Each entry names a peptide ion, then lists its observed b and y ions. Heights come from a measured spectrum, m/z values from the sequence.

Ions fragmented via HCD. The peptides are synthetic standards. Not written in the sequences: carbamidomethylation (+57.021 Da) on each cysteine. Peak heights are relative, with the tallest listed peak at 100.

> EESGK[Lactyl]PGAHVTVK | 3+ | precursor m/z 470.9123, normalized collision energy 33
- 147.113; 15 "y1"
- 246.181; 5 "y2"
- 259.092; 5 "b2"
- 292.182; 4 "y5^2"
- 327.700; 2 "y6^2"
- 347.229; 9 "y3"
- 356.211; 6 "y7^2"
- 404.737; 100 "y8^2"
- 446.297; 8 "y4"
- 504.795; 10 "y9^2"
- 533.306; 2 "y10^2"
- 576.822; 2 "y11^2"
- 583.356; 9 "y5"
- 603.262; 1 "b5"
- 654.393; 6 "y6"
- 711.415; 24 "y7"
- 808.468; 84 "y8"
- 1008.584; 1 "y9"

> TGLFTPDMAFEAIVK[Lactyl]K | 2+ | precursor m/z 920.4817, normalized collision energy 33
- 147.113; 53 "y1"
- 159.076; 32 "b2"
- 272.160; 100 "b3"
- 347.229; 53 "y2"
- 419.229; 13 "b4"
- 446.297; 25 "y3"
- 559.381; 19 "y4"
- 630.419; 16 "y5"
- 660.847; 8 "y11^2"
- 759.461; 22 "y6"
- 906.529; 28 "y7"
- 977.567; 18 "y8"
- 1108.607; 20 "y9"
- 1223.634; 21 "y10"
- 1320.687; 76 "y11"
- 1421.734; 20 "y12"

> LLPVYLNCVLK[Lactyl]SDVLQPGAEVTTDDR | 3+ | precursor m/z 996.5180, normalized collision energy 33
- 175.119; 13 "y1"
- 227.175; 6 "b2"
- 290.146; 17 "y2"
- 324.228; 5 "b3"
- 405.173; 2 "y3"
- 423.297; 2 "b4"
- 506.221; 2 "y4"
- 530.749; 12 "y10^2"
- 586.360; 5 "b5"
- 607.268; 9 "y5"
- 699.444; 4 "b6"
- 706.337; 8 "y6"
- 835.379; 6 "y7"
- 906.416; 5 "y8"
- 963.438; 11 "y9"
- 1060.491; 100 "y10"
- 1188.549; 10 "y11"
- 1301.633; 9 "y12"
- 1602.761; 3 "y15"

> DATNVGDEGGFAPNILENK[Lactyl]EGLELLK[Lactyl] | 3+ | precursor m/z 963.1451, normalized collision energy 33
- 187.071; 56 "b2"
- 402.162; 40 "b4"
- 501.230; 62 "b5"
- 873.493; 92 "y7"
- 1073.609; 44 "y8"
- 1157.545; 40 "b22^2"
- 1187.652; 58 "y9"
- 1316.694; 100 "y10"
- 1429.778; 83 "y11"

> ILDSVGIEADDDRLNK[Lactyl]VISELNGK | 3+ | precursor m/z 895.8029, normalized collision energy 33
- 147.113; 9 "y1"
- 204.134; 27 "y2"
- 227.175; 44 "b2"
- 318.177; 43 "y3"
- 342.202; 29 "b3"
- 429.234; 19 "b4"
- 431.261; 31 "y4"
- 528.303; 3 "b5"
- 560.304; 12 "y5"
- 585.324; 7 "b6"
- 647.336; 52 "y6"
- 698.408; 2 "b7"
- 700.339; 5 "b13^2"
- 721.920; 10 "y12^2"
- 760.420; 30 "y7"
- 779.433; 17 "y13^2"
- 836.947; 12 "y14^2"
- 859.488; 11 "y8"
- 894.460; 8 "y15^2"
- 929.979; 24 "y16^2"
- 994.500; 44 "y17^2"
- 1051.042; 16 "y18^2"
- 1059.604; 4 "y9"
- 1079.553; 100 "y19^2"
- 1129.087; 12 "y20^2"
- 1172.603; 23 "y21^2"
- 1184.616; 2 "b21^2"
- 1230.117; 35 "y22^2"
- 1286.659; 7 "y23^2"
- 1399.670; 12 "b13"
- 1442.833; 4 "y12"
- 1512.754; 14 "b14"
- 1557.859; 2 "y13"
- 1626.797; 2 "b15"
- 1787.913; 2 "y15"
- 1858.950; 2 "y16"

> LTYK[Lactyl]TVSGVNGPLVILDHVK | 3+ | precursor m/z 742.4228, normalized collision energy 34
- 147.113; 22 "y1"
- 215.139; 24 "b2"
- 246.181; 13 "y2"
- 383.240; 39 "y3"
- 498.267; 32 "y4"
- 517.324; 14 "y9^2"
- 545.835; 4 "y10^2"
- 578.318; 33 "b4"
- 596.814; 9 "b11^2"
- 602.856; 5 "y11^2"
- 611.351; 54 "y5"
- 645.340; 5 "b12^2"
- 679.366; 12 "b5"
- 724.435; 100 "y6"
- 778.435; 5 "b6"
- 823.504; 79 "y7"
- 865.467; 3 "b7"
- 922.488; 7 "b8"
- 936.588; 25 "y8"
- 1021.556; 5 "b9"
- 1033.641; 46 "y9"
- 1090.662; 42 "y10"
- 1192.621; 12 "b11"
- 1204.705; 37 "y11"
- 1360.795; 8 "y13"
- 1447.827; 14 "y14"

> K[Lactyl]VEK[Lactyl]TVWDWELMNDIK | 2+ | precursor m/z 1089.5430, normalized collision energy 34
- 147.113; 34 "y1"
- 260.197; 46 "y2"
- 300.192; 100 "b2"
- 375.224; 17 "y3"
- 429.234; 99 "b3"
- 489.267; 66 "y4"
- 620.307; 70 "y5"
- 629.350; 22 "b4"
- 730.398; 16 "b5"
- 733.391; 49 "y6"
- 829.467; 8 "b6"
- 845.413; 7 "b12^2"
- 862.434; 39 "y7"
- 1048.513; 61 "y8"
- 1163.540; 51 "y9"
- 1349.620; 83 "y10"
- 1448.688; 33 "y11"
- 1549.736; 39 "y12"
- 1749.852; 8 "y13"
- 1878.894; 7 "y14"